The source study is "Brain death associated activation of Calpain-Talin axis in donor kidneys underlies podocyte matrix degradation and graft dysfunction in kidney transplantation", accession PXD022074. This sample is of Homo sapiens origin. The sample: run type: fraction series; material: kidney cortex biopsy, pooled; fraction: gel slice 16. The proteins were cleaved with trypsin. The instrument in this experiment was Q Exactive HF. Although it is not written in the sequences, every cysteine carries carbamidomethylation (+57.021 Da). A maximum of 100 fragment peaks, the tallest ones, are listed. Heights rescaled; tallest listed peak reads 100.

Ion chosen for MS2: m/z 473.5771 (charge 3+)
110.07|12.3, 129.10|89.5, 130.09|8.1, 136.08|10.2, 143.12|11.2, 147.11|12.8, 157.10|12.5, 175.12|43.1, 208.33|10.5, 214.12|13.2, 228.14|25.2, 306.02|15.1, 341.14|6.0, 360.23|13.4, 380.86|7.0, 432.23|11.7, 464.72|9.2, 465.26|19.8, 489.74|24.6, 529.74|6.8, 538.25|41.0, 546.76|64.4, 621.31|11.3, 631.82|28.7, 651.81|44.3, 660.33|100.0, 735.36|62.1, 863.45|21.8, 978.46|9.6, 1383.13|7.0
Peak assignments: 129.10: a2 | 157.10: b2 | 175.12: y1 | 214.12: b3 | 228.14: int LN | 360.23: y3 | 432.23: y7++ | 489.74: y8++ | 538.25: b6-H2O | 546.76: y9++ | 621.31: y5 | 631.82: y11++ | 651.81: y12-NH3++ | 660.33: y12++ | 735.36: y6 | 863.45: y7 | 978.46: y8
Likeliest peptide: VGGLNDKNCTGKR
Match confidence: very high
Modifications: only the fixed ones
Monoisotopic mass: 1417.7096 Da
Error: -0.1 ppm
Matched intensity: 82%
Bond coverage: 10 of 12
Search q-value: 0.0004
Observed mass: 1417.709 Da
Order not shown by the fragments: C9-T10, G11-K12